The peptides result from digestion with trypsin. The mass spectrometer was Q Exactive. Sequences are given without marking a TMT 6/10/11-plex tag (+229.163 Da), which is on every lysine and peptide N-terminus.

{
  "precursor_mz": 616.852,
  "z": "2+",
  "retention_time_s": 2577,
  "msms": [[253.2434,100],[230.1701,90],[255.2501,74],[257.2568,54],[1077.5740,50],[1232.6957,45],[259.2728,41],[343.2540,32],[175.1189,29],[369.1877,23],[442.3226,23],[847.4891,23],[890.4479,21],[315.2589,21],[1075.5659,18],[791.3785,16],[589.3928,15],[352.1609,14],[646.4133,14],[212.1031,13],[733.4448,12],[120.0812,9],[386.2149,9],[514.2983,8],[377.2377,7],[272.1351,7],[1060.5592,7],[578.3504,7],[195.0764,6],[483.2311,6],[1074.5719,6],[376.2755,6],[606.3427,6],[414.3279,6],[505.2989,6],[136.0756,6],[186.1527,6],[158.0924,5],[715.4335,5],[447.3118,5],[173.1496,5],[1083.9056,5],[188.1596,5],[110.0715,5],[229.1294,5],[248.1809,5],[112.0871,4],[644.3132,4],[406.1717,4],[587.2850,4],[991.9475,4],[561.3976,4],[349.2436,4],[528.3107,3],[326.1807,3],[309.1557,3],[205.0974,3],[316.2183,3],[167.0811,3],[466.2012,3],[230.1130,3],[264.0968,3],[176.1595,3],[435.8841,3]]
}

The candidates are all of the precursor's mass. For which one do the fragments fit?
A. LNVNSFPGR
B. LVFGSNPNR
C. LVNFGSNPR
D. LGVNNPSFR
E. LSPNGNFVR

Final answer: B, LVFGSNPNR.

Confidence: near certain, 99%
Labelled peaks: 112.09 [immonium R-NH3], 120.08 [immonium F], 158.09 [y1-NH3], 175.12 [y1], 230.17 [whole tag], 272.14 [y2-NH3], 315.26 [a1], 343.25 [b1], 369.19 [y3-NH3], 386.21 [y3], 406.17 [internal-FGSN], 414.33 [a2], 442.32 [b2], 483.23 [y4-NH3], 561.40 [a3], 587.29 [y5], 589.39 [b3], 644.31 [y6], 646.41 [b4], 715.43 [b5-H2O], 733.44 [b5], 791.38 [y7], 847.49 [b6], 890.45 [y8], 1232.70 [precursor]